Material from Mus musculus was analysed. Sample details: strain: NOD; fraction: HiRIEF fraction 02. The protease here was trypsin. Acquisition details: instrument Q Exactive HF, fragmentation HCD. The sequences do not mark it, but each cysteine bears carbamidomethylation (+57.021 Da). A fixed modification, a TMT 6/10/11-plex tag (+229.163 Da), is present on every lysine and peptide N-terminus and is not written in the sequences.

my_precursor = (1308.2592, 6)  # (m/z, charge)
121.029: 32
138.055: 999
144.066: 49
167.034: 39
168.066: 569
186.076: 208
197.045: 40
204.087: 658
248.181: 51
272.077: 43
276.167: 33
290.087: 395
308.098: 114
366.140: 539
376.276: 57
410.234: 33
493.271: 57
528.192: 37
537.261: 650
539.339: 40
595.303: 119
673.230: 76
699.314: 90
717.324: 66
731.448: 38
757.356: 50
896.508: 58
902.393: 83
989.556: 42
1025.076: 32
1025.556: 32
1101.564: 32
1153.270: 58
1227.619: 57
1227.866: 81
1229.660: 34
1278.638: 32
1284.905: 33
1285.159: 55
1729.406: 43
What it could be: not identified